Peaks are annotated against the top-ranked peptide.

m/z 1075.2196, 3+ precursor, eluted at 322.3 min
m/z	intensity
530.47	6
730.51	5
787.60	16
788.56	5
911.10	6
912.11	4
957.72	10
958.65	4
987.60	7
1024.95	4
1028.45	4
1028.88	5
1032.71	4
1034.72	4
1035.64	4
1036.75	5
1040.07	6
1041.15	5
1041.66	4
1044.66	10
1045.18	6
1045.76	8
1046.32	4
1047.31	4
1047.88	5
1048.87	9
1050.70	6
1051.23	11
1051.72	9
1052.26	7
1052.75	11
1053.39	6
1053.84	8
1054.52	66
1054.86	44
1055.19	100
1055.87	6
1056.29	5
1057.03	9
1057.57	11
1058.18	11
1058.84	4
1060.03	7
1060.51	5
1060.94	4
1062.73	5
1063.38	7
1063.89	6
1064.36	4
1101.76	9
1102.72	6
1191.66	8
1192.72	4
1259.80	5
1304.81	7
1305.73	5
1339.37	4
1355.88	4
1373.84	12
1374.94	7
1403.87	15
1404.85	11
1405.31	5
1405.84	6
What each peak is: 530.47 = y4 | 730.51 = y6 | 787.60 = y7 | 788.56 = y7+i | 911.10 = y19(2+) | 957.72 = y9 | 958.65 = y9+i | 987.60 = b9 | 1044.66 = y10 or b10 | 1101.76 = y11 | 1102.72 = y11+i | 1191.66 = b11 | 1192.72 = b11+i | 1259.80 = y13 | 1304.81 = b12 | 1305.73 = b12+i | 1355.88 = y15-H2O | 1373.84 = y15 | 1374.94 = y15+i | 1403.87 = b13 | 1404.85 = b13+i
Assignment: LADQC[+57.0215]TGLQGFLVFNSVGGGTGSGLGSLLLER [fairly confident]
Modified residues: carbamidomethylation on C5 | Formula: C140H227N39O46S | Monoisotopic mass: 3222.6343 Da | Precursor error: +0.8 ppm | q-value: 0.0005

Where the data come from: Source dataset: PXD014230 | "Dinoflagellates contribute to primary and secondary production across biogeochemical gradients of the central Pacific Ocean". Peptides were produced with trypsin as the protease. Acquisition instrument: Orbitrap Fusion. Fragment tolerance: 0.5 m/z.